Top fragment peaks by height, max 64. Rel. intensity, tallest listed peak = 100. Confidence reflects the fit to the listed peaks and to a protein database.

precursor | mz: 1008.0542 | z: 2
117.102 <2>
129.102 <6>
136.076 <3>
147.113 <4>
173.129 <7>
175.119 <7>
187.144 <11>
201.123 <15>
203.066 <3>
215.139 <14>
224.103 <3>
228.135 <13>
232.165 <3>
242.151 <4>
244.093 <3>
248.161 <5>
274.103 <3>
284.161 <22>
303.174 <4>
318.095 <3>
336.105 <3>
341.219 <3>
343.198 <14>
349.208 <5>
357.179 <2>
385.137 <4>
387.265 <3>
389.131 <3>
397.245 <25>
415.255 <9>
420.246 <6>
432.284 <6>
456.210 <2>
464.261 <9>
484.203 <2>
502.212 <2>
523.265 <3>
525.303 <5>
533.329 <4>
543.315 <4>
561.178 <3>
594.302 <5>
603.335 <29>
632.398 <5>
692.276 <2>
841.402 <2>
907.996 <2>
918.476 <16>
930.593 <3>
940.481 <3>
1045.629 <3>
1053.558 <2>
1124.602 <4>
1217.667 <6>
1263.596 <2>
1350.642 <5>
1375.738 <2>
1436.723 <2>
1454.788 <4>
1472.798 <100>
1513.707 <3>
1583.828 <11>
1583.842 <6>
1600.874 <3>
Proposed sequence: TVTIQPSAGDDKAVVLATTK (confidence 99%)
PTMs: none
Chemical formula: C87H151N23O31
Calculated monoisotopic mass: 2014.0946 Da
Error: -0.4 ppm
Cleavages seen: 13 of 19
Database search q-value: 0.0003
From protein: Ribosomal eL28/Mak16 domain-containing protein (LOC100823569, I1HH08)
Organism: Brachypodium distachyon
Measured neutral mass: 2014.094 Da
Order not fixed by the main ion series: T1-V2, T3-I4, S7-A8, G9-D10, K12-V14
Matched peaks: 129.102 y1-H2O | 147.113 y1 | 173.129 a2 | 187.144 int(TI-CO) | 201.123 b2 | 215.139 int(TI) | 242.151 int(IQ) | 244.093 int(AGD) | 248.161 y2 | 284.161 b3-H2O | 343.198 int(TIQ) | 349.208 y3 | 397.245 b4-H2O | 415.255 b4 | 420.246 y4 | 525.303 b5-H2O | 533.329 y5 | 543.315 b5 | 632.398 y6 | 907.996 y18++ | 930.593 y9 | 1045.629 y10 | 1217.667 y12 | 1375.738 y14 | 1454.788 y15-H2O | 1472.798 y15 | 1583.828 y16-NH3

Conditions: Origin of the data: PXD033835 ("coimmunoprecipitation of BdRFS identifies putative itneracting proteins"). The sample comes from Brachypodium distachyon. Sample conditions: material: leaf; health: healthy; extract: co-immunoprecipitation eluate, in-gel trypsin digest. enzyme=trypsin. Which instrument? Q Exactive HF. Where isotope peaks gave a fragment's charge, it was converted to its singly charged m/z.